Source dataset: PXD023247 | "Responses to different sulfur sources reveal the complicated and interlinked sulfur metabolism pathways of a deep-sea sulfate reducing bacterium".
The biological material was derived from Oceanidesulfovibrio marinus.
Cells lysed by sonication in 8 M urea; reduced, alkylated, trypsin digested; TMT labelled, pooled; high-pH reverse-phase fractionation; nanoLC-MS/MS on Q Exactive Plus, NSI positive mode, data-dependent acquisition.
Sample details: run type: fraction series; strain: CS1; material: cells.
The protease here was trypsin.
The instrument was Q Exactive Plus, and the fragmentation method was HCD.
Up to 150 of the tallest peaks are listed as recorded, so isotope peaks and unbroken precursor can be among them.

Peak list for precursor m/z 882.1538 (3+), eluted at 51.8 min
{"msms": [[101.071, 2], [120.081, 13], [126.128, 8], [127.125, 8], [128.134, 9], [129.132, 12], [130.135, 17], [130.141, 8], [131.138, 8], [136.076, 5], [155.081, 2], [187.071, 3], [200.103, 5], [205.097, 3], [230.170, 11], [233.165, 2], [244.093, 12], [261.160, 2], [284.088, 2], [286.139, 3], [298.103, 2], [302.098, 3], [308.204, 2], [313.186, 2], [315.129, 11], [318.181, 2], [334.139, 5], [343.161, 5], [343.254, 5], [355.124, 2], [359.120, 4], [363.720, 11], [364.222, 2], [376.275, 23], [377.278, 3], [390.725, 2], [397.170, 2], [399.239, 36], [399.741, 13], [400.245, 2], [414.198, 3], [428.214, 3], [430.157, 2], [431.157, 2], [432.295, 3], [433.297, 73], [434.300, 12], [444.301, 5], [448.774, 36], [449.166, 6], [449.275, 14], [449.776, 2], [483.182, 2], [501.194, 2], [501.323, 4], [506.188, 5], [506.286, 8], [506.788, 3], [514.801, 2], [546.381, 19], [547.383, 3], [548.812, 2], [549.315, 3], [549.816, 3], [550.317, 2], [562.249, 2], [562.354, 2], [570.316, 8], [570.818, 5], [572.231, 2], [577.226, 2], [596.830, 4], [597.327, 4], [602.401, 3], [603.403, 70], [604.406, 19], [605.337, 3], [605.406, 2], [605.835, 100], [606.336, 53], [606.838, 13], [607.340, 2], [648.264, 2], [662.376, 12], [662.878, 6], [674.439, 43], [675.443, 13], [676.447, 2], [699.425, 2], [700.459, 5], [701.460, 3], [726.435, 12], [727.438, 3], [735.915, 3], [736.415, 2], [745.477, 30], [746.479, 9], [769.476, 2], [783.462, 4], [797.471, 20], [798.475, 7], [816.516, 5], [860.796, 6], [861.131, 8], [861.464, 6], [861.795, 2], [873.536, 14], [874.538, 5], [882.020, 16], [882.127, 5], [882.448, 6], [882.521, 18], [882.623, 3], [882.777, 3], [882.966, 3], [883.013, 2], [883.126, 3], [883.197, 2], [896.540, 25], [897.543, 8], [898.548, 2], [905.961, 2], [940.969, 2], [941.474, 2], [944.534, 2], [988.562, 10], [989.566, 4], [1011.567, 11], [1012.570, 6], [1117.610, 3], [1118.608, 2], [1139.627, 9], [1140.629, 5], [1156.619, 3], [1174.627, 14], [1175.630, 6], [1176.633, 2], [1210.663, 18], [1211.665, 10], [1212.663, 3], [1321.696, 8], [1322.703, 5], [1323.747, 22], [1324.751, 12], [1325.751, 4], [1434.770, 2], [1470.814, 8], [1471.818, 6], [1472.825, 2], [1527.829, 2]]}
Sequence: [TMT6plex]-LTGPQAVDQALFGEDGAAAGLGK[TMT6plex]
Confidence: 99%
Formula: C111[13C]8H192N28[15N]2O37
Intensity explained: 61%
Bond coverage: 21 of 22
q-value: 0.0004
Ions assigned:
  101.071 Imm-Q
  120.081 Imm-F
  126.128 tag reporter
  127.125 tag reporter
  128.134 tag reporter
  129.132 tag reporter
  130.135 tag reporter
  130.141 tag reporter
  131.138 tag reporter
  155.081 internal GP
  187.071 internal GE
  200.103 internal QA
  205.097 internal FG
  230.170 intact tag
  233.165 internal LF-CO
  244.093 internal DQ
  261.160 internal LF
  284.088 internal GED-H2O
  286.139 internal AVD
  302.098 internal GED
  313.186 internal QAL
  315.129 internal DQA
  318.181 internal LFG
  334.139 internal FGE
  343.161 internal VDQ
  343.254 b(1)
  359.120 internal GEDG
  376.275 y(1)
  377.278 y(1) M+1
  414.198 internal QAVD
  428.214 internal DQAL
  433.297 y(2)
  434.300 y(2) M+1
  444.301 b(2)
  449.166 internal FGED
  501.323 b(3)
  546.381 y(3)
  547.383 y(3) M+1
  603.403 y(4)
  604.406 y(4) M+1
  605.406 y(4) M+2
  674.439 y(5)
  675.443 y(5) M+1
  676.447 y(5) M+2
  726.435 b(5)
  727.438 b(5) M+1
  745.477 y(6)
  746.479 y(6) M+1
  769.476 a(6)
  797.471 b(6)
  798.475 b(6) M+1
  816.516 y(7)
  873.536 y(8)
  874.538 y(8) M+1
  896.540 b(7)
  897.543 b(7) M+1
  898.548 b(7) M+2
  988.562 y(9)
  989.566 y(9) M+1
  1011.567 b(8)
  1012.570 b(8) M+1
  1117.610 y(10)
  1118.608 y(10) M+1
  1139.627 b(9)
  1140.629 b(9) M+1
  1156.619 y(11)-H2O
  1174.627 y(11)
  1175.630 y(11) M+1
  1176.633 y(11) M+2
  1210.663 b(10)
  1211.665 b(10) M+1
  1212.663 b(10) M+2
  1321.696 y(12)
  1322.703 y(12) M+1
  1323.747 b(11)
  1324.751 b(11) M+1
  1325.751 b(11) M+2
  1434.770 y(13)
  1470.814 b(12)
  1471.818 b(12) M+1
  1472.825 b(12) M+2
  1527.829 b(13)